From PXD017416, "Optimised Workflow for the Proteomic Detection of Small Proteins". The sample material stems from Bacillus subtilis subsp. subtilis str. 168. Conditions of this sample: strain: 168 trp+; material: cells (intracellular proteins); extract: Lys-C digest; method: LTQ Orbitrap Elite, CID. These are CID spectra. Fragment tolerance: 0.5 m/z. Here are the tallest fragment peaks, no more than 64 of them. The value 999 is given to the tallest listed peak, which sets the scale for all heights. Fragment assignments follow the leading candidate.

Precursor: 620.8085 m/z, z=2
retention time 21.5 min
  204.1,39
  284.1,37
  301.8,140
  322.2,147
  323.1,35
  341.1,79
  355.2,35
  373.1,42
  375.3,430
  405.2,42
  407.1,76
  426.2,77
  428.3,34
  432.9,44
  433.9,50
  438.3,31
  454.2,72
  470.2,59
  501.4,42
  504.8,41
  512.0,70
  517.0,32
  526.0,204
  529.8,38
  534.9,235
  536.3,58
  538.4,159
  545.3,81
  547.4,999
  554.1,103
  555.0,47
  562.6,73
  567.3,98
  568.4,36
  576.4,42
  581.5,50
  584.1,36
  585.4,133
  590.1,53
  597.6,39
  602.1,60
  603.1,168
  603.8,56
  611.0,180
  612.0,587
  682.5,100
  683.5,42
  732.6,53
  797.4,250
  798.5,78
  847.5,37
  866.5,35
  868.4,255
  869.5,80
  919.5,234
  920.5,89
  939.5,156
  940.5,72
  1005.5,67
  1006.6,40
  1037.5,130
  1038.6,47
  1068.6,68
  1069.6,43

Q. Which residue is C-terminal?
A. Lysine, i.e. K.

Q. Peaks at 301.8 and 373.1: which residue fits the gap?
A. The spacing comes out at 71.3. That corresponds to alanine (A), residue mass 71.0.

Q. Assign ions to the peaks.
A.
612.0,parent-H2O²⁺
868.4,y8
797.4,y7
534.9,y10²⁺
526.0,y10-H2O²⁺
939.5,y9
301.8,b3
585.4,y11²⁺
1037.5,b10
682.5,y6
567.3,y5
869.5,y8 iso1
341.1,y3
798.5,y7 iso1
426.2,b5-H2O
940.5,y9 iso1
454.2,y4
1068.6,y10
1038.6,b10 iso1
1069.6,y10 iso1
373.1,b4
683.5,y6 iso1
204.1,y2
284.1,b3-H2O
568.4,y5 iso1
355.2,b4-H2O

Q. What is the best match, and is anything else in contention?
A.
1) ATEAADDILHGK (0.99)